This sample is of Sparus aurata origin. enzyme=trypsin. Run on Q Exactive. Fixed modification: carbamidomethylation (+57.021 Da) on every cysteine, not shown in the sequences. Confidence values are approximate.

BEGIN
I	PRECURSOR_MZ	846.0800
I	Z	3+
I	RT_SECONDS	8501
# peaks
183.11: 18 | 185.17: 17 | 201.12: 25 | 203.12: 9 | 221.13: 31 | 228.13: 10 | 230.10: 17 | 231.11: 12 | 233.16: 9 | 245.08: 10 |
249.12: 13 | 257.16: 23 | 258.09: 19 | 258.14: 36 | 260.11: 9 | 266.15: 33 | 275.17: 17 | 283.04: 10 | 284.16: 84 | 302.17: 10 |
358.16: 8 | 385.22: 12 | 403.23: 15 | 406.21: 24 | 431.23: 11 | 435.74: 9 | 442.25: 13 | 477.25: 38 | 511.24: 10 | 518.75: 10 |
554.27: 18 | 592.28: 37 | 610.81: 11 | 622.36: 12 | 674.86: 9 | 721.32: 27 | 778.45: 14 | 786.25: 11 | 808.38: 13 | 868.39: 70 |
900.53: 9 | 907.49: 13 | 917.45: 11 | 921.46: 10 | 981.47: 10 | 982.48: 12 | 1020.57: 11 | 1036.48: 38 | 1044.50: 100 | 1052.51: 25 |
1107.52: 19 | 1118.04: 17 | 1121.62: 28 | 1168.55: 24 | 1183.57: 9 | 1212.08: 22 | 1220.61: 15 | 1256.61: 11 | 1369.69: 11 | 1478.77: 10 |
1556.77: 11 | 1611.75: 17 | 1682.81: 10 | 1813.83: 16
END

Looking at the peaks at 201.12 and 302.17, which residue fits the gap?
A residue mass of 101.05, that of threonine (T), matches the observed gap of 101.05.

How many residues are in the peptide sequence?
Residue count: 22.

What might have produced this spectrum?
ISTFPCPRPAELDALFEDAMQK, 99%

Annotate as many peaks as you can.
{"275.17": "y2 +QK", "406.21": "y3 +M", "477.25": "y4 +A", "592.28": "y5 +D", "721.32": "y6 +E", "868.39": "y7 +F", "981.47": "y8 +L", "1052.51": "y9 +A", "1044.50": "y18++", "1118.04": "y19++ +F", "1168.55": "y20++ +T", "1212.08": "y21++ +S", "808.38": "y21+++", "201.12": "b2 +IS", "302.17": "b3 +T", "1256.61": "b11", "1369.69": "b12 +L", "257.16": "y2-H2O", "258.14": "y2-NH3", "183.11": "b2-H2O", "284.16": "b3-H2O", "431.23": "b4-H2O", "221.13": "int. TF-CO", "230.10": "int. PC-CO", "231.11": "int. TF-H2O", "245.08": "int. ED", "249.12": "int. TF", "258.09": "int. PC", "260.11": "int. MQ", "358.16": "int. ELD", "511.24": "int. PCPR", "982.48": "y8 isotope"}